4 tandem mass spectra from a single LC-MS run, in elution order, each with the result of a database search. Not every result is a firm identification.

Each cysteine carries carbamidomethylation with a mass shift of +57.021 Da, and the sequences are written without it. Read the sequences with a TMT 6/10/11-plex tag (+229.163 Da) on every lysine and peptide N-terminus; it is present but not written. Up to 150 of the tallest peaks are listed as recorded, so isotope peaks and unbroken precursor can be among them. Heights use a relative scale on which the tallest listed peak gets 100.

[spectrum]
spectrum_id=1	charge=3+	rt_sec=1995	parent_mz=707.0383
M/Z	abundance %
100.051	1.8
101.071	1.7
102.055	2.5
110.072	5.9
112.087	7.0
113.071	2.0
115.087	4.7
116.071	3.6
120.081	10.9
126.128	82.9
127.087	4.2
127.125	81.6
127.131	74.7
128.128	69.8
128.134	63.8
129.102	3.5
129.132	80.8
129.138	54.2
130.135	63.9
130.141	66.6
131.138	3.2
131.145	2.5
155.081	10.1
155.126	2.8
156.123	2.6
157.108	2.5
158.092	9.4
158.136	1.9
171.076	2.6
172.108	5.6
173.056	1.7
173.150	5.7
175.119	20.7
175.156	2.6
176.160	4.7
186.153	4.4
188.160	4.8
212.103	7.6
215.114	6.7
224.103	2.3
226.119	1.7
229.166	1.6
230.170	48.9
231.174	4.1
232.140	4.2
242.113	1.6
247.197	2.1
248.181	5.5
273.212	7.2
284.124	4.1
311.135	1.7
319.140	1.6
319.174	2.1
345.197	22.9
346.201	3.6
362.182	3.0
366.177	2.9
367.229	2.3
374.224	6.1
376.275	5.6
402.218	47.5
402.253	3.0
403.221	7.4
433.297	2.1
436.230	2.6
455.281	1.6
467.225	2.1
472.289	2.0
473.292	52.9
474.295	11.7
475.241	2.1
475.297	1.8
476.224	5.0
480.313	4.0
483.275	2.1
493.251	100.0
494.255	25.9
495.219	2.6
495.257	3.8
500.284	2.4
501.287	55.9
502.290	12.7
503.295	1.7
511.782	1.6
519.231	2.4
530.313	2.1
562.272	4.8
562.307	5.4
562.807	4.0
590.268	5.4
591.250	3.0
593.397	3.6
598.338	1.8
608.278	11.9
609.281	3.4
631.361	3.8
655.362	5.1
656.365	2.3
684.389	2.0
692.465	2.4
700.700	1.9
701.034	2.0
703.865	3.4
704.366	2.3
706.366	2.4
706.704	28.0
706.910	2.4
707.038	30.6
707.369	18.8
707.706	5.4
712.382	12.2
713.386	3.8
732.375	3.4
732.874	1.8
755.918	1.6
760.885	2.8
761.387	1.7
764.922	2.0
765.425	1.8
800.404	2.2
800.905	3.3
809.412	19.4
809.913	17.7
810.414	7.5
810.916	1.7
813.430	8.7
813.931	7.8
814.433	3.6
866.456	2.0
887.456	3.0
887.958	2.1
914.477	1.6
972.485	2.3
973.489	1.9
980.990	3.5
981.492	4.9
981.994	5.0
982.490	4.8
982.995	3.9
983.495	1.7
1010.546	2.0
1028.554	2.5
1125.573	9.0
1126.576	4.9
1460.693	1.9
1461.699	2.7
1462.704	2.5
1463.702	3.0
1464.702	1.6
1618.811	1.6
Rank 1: DGVPGGPGETGKN[Deamidated]GGFGR selected as M+1
Conf.: 90%
Monoisotopic mass: 2117.0907 Da | Explained intensity: 87%
Peak annotations: 102.06 = imm E, 112.09 = imm R-NH3, 120.08 = imm F, 126.13 = reporter ion, 127.09 = internal-PG-CO, 127.13 = reporter ion, 127.13 = reporter ion, 128.13 = reporter ion, 128.13 = reporter ion, 129.13 = reporter ion, 129.14 = reporter ion, 130.14 = reporter ion, 130.14 = reporter ion, 131.14 = reporter ion, 131.15 = reporter ion, 155.08 = internal-PG, 157.11 = y1-H2O, 158.09 = y1-NH3, 173.06 = internal-N[Deamidated]G, 175.12 = y1, 212.10 = internal-PGG, 215.11 = y2-NH3, 230.17 = whole tag, 231.17 = whole tag M+1, 232.14 = y2, 284.12 = internal-PGE, 319.14 = internal-GGFG, 345.20 = b1, 346.20 = b1 M+1, 362.18 = y3-NH3, 366.18 = internal-PGGPG, 374.22 = a2, 402.22 = b2, 403.22 = b2 M+1, 436.23 = y4, 473.29 = a3, 474.30 = a3 M+1, 475.30 = a3 M+2, 476.22 = y5-NH3, 483.28 = y7^2, 493.25 = y5, 494.26 = y5 M+1, 495.22 = internal-PGGPGE, 495.26 = y5 M+2, 501.29 = b3, 502.29 = b3 M+1, 503.30 = b3 M+2, 511.78 = y8^2, 530.31 = internal-GKN[Deamidated], 562.31 = y9^2, 562.81 = y9^2 M+1, 591.25 = y6-NH3, 598.34 = b4, 608.28 = y6, 609.28 = y6 M+1, 631.36 = internal-TGKN[Deamidated], 655.36 = b5, 656.37 = b5 M+1, 684.39 = a6, 700.70 = prec-H2O^3, 701.03 = prec-H2O^3 M+1, 703.87 = y12^2, 704.37 = y12^2 M+1, 706.70 = prec^3, 707.04 = prec^3 M+1, 707.37 = prec^3 M+2, 707.71 = prec^3 M+3, 712.38 = b6, 713.39 = b6 M+1, 732.38 = y13^2, 732.87 = y13^2 M+1, 755.92 = b12^2, 760.89 = y14^2, 761.39 = y14^2 M+1, 800.40 = y15-H2O^2, 800.91 = y15-NH3^2, 809.41 = y15^2, 809.91 = y15^2 M+1, 810.41 = y15^2 M+2, 810.92 = y15^2 M+3, 813.43 = b13^2, 813.93 = b13^2 M+1, 814.43 = b13^2 M+2, 866.46 = b8, 887.46 = y17^2, 887.96 = y17^2 M+1

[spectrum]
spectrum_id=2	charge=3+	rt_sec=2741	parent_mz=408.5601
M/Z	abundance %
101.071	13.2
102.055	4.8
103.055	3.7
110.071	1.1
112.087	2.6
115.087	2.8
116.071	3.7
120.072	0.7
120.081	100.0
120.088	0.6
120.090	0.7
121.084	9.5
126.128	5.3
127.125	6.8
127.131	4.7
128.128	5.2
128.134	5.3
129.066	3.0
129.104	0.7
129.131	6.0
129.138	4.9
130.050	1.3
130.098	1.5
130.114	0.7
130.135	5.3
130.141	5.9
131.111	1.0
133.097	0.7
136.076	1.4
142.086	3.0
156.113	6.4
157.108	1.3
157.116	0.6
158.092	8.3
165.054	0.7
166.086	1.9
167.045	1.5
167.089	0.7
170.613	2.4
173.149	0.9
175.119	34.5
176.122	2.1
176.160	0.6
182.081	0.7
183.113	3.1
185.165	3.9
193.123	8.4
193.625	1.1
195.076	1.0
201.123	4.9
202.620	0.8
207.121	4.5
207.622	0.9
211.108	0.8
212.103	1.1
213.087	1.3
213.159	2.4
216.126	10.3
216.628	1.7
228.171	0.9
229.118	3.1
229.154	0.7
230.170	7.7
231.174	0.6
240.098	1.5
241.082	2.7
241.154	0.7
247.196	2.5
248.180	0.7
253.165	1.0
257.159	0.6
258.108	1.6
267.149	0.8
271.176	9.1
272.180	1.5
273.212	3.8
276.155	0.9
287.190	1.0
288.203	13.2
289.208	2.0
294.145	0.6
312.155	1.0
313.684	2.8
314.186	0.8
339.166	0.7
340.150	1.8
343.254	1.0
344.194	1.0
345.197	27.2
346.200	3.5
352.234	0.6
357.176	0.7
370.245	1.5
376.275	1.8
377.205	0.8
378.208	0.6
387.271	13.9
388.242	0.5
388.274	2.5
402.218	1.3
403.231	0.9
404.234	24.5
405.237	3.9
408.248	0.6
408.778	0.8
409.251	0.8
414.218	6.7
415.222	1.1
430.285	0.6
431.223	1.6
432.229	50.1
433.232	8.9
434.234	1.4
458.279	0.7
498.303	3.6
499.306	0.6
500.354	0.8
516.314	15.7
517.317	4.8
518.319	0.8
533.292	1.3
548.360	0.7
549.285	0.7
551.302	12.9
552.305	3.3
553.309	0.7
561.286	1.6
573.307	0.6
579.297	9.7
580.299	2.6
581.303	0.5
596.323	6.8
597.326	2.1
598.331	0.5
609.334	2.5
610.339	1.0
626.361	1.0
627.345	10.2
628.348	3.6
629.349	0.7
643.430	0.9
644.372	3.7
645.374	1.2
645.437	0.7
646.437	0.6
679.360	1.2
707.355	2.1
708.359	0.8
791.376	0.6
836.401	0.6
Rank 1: DSFQEVLR selected as M+1
Conf.: 99%
Monoisotopic mass: 1221.6556 Da | Explained intensity: 80%
Peak annotations: 101.07 = imm Q, 102.06 = imm E, 112.09 = imm R-NH3, 120.08 = imm F, 121.08 = imm F M+1, 126.13 = reporter ion, 127.13 = reporter ion, 127.13 = reporter ion, 128.13 = reporter ion, 128.13 = reporter ion, 129.13 = reporter ion, 129.14 = reporter ion, 130.14 = reporter ion, 130.14 = reporter ion, 157.11 = y1-H2O, 158.09 = y1-NH3, 175.12 = y1, 176.12 = y1 M+1, 185.17 = internal-VL-CO, 201.12 = internal-EV-CO, 211.11 = internal-EV-H2O, 213.16 = internal-VL, 229.12 = internal-EV, 230.17 = whole tag, 231.17 = whole tag M+1, 240.10 = internal-QE-H2O, 258.11 = internal-QE, 271.18 = y2-NH3, 272.18 = y2-NH3 M+1, 288.20 = y2, 289.21 = y2 M+1, 313.68 = y5-H2O^2, 314.19 = y5-H2O^2 M+1, 339.17 = internal-QEV-H2O, 345.20 = b1, 346.20 = b1 M+1, 357.18 = internal-QEV, 370.25 = y3-NH3, 387.27 = y3, 388.27 = y3 M+1, 402.22 = prec-H2O^3, 404.23 = a2, 405.24 = a2 M+1, 414.22 = b2-H2O, 415.22 = b2-H2O M+1, 431.22 = y7-NH3^2, 432.23 = b2, 433.23 = b2 M+1, 434.23 = b2 M+2, 498.30 = y4-H2O, 499.31 = y4-H2O M+1, 516.31 = y4, 517.32 = y4 M+1, 518.32 = y4 M+2, 551.30 = a3, 552.31 = a3 M+1, 553.31 = a3 M+2, 561.29 = b3-H2O, 579.30 = b3, 580.30 = b3 M+1, 581.30 = b3 M+2, 626.36 = y5-H2O, 627.35 = y5-NH3, 628.35 = y5-NH3 M+1, 629.35 = y5-NH3 M+2, 644.37 = y5, 645.37 = y5 M+1, 679.36 = a4, 707.36 = b4, 708.36 = b4 M+1, 836.40 = b5

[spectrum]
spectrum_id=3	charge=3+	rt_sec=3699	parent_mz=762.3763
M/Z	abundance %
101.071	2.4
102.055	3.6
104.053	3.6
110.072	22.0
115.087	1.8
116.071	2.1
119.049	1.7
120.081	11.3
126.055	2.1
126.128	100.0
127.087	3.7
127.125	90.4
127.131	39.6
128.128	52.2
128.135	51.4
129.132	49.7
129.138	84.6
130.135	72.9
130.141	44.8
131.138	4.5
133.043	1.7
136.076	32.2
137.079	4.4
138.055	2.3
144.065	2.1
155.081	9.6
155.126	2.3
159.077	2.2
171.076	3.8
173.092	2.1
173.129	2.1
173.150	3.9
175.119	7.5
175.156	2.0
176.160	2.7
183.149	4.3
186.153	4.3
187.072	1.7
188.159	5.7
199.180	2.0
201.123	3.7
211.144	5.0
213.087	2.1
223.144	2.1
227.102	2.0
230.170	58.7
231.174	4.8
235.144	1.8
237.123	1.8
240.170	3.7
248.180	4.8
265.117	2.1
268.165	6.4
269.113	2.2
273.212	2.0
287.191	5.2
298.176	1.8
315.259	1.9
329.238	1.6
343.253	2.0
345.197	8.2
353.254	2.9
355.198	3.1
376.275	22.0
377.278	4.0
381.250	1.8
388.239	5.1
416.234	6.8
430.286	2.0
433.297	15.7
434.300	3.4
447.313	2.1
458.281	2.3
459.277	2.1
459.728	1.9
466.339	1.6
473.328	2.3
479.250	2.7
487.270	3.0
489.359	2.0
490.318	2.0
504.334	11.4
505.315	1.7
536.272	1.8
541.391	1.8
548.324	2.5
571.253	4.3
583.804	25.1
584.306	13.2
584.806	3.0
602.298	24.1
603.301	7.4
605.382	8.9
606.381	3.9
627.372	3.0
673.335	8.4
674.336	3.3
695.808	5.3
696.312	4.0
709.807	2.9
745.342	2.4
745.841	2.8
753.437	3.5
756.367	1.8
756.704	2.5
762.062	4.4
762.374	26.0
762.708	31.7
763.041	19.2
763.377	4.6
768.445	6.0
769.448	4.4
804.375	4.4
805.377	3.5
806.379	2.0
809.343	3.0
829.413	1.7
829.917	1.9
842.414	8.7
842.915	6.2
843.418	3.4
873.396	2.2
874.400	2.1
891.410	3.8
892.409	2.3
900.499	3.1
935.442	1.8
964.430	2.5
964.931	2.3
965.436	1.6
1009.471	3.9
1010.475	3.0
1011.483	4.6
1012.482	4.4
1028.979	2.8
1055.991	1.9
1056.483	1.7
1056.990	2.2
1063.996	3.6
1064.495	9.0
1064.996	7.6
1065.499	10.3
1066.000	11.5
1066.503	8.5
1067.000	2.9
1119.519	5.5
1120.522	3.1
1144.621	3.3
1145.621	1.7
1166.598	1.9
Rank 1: unknown

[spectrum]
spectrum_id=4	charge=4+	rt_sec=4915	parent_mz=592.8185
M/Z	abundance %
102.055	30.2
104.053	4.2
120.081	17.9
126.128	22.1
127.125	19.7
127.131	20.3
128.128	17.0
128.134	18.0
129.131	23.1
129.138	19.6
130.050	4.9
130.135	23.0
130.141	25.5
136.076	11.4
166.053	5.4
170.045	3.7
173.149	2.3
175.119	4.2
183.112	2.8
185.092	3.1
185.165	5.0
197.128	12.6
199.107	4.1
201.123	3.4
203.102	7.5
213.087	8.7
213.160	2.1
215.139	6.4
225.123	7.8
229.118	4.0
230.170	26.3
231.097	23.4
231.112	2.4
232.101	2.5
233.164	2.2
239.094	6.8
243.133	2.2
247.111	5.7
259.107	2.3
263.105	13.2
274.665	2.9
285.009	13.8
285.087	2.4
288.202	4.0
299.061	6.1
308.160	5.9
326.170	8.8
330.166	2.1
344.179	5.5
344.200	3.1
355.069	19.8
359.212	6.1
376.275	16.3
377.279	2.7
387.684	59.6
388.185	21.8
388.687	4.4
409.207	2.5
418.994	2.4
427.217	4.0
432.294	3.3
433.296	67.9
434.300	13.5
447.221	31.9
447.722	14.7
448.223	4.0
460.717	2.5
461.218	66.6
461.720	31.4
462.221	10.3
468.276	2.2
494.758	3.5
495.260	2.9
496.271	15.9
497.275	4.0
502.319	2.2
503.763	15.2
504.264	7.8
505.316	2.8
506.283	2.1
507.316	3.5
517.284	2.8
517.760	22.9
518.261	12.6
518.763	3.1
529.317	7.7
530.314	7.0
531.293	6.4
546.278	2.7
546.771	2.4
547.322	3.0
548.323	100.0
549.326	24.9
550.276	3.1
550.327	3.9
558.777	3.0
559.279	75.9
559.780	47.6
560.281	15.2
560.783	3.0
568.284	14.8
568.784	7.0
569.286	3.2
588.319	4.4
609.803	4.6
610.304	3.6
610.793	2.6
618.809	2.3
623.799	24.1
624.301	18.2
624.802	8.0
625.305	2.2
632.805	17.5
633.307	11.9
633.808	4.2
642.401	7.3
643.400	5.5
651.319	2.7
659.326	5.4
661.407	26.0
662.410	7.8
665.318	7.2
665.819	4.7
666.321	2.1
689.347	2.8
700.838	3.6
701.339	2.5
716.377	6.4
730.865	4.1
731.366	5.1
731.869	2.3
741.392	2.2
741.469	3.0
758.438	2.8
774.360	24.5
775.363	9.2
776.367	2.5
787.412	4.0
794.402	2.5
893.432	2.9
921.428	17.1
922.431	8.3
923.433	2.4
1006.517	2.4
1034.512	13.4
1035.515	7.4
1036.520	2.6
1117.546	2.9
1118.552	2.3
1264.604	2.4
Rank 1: EHYDFLTELTEVLN[Deamidated]GK selected as M+1
Conf.: 90%
Monoisotopic mass: 2366.2411 Da | Explained intensity: 80%
Peak annotations: 102.06 = imm E, 120.08 = imm F, 126.13 = reporter ion, 127.13 = reporter ion, 127.13 = reporter ion, 128.13 = reporter ion, 128.13 = reporter ion, 129.13 = reporter ion, 129.14 = reporter ion, 130.14 = reporter ion, 130.14 = reporter ion, 136.08 = imm Y, 185.17 = internal-VL-CO, 197.13 = internal-LT-H2O, 201.12 = internal-EV-CO, 203.10 = internal-TE-CO, 213.09 = internal-TE-H2O, 213.16 = internal-VL, 215.14 = internal-LT, 225.12 = internal-EL-H2O, 229.12 = internal-EV, 230.17 = whole tag, 231.10 = internal-TE, 232.10 = internal-TE M+1, 243.13 = internal-EL, 274.67 = y3^2, 326.17 = internal-LTE-H2O, 330.17 = internal-TEV, 344.18 = internal-LTE, 359.21 = b1, 376.28 = y1, 377.28 = y1 M+1, 387.68 = b4^2, 388.19 = b4^2 M+1, 388.69 = b4^2 M+2, 433.30 = y2, 434.30 = y2 M+1, 461.22 = b5^2, 461.72 = b5^2 M+1, 462.22 = b5^2 M+2, 468.28 = a2, 496.27 = b2, 497.28 = b2 M+1, 517.76 = b6^2, 518.26 = b6^2 M+1, 518.76 = b6^2 M+2, 530.31 = y3-H2O, 531.29 = y3-NH3, 548.32 = y3, 549.33 = y3 M+1, 550.33 = y3 M+2, 559.28 = b7-H2O^2, 559.78 = b7-H2O^2 M+1, 560.28 = b7-H2O^2 M+2, 560.78 = b7-H2O^2 M+3, 568.28 = b7^2, 568.78 = b7^2 M+1, 569.29 = b7^2 M+2, 623.80 = b8-H2O^2, 624.30 = b8-H2O^2 M+1, 624.80 = b8-H2O^2 M+2, 625.31 = b8-H2O^2 M+3, 632.81 = b8^2, 633.31 = b8^2 M+1, 633.81 = b8^2 M+2, 643.40 = y4-H2O, 661.41 = y4, 662.41 = y4 M+1, 689.35 = b9^2, 730.87 = b10-H2O^2, 731.37 = b10-H2O^2 M+1, 731.87 = b10-H2O^2 M+2, 774.36 = b4, 775.36 = b4 M+1, 776.37 = b4 M+2, 893.43 = a5, 921.43 = b5, 922.43 = b5 M+1, 923.43 = b5 M+2, 1006.52 = a6, 1034.51 = b6, 1035.52 = b6 M+1, 1036.52 = b6 M+2, 1117.55 = b7-H2O, 1118.55 = b7-H2O M+1, 1264.60 = b8

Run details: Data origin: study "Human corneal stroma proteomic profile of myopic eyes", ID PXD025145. Taxonomy: Homo sapiens. Cross-sectional case-control study comparing the corneal stroma proteome of eyes with low versus high myopia, using lenticules removed during small incision lenticule extraction surgery. Nine eyes per group were pooled into three mixtures per group, labelled with TMT and analysed together in one multiplex split into fractions; key proteins were validated by PRM. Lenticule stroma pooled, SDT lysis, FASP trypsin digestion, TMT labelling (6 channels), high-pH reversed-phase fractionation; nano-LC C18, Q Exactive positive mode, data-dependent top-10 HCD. Recorded for this sample: run type: fraction series; material: corneal stroma tissue (surgical lenticule); clinical group: myopia; tmt channels: low myopia (3 pools) and high myopia (3 pools); fraction: fraction 5. Protein cleavage by trypsin. Note that the data were acquired on Q Exactive with HCD fragmentation.